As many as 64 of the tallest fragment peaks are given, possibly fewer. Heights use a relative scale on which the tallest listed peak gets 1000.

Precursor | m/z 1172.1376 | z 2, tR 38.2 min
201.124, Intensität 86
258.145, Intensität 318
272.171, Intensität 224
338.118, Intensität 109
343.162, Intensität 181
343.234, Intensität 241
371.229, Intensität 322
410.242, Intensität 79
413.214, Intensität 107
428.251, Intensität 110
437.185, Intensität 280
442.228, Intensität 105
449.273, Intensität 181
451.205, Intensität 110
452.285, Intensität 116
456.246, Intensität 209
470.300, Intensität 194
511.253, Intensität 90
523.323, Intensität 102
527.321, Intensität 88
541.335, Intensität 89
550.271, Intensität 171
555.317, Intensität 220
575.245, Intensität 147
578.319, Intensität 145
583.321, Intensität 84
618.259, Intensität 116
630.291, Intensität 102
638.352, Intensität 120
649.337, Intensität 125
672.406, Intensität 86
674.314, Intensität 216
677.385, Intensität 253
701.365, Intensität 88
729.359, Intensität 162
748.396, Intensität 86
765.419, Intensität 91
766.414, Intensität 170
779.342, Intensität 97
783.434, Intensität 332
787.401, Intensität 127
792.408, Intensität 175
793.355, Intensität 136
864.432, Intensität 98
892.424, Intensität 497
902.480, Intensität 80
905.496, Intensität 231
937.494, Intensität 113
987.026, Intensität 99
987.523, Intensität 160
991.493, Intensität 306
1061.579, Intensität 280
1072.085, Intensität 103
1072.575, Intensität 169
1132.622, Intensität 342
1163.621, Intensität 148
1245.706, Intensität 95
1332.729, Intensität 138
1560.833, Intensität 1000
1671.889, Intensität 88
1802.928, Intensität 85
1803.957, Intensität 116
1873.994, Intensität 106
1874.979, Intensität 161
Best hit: SIGIVANQPMSLAGVLDVESSKK
Chance of being right: 0.99
Modified residues: none; Theoretical neutral mass: 2342.2515 Da; Matched intensity: 54%; Bond coverage: 15 of 22; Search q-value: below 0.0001; Protein match: Propionyl-CoA carboxylase beta chain (Celly_2421, F0RHH2); Position in protein: 319-341; Organism: Cellulophaga lytica; Residues whose order the peaks leave open: S1-I2, N7-Q8, P9-M10, G14-V15, S20-K23
Identified fragments: 201.124 b2; 258.145 b3; 343.234 a4; 371.229 b4; 413.214 int VANQ; 449.273 y4; 452.285 b5-H2O; 470.300 b5; 523.323 b6-H2O; 541.335 b6; 578.319 y5; 638.352 b7-NH3; 677.385 y6; 765.419 b8-H2O; 766.414 b8-NH3; 783.434 b8; 792.408 y7; 905.496 y8; 937.494 y18++; 987.026 y19++; 987.523 y19++ M+1; 1061.579 y10; 1072.085 y21++; 1132.622 y11; 1163.621 parent-NH3++; 1245.706 y12; 1332.729 y13; 1560.833 y15; 1802.928 y17; 1873.994 y18

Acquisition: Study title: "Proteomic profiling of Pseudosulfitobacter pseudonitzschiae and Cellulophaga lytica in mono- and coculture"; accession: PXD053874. Organisms in this study: Cellulophaga lytica and Pseudosulfitobacter pseudonitzschiae. The sample: material: cells from agar colonies; medium: RMAR agar (1.2% agar). Protease: trypsin. Mass spectrometer: Orbitrap Exploris 480. Fragmentation method: HCD.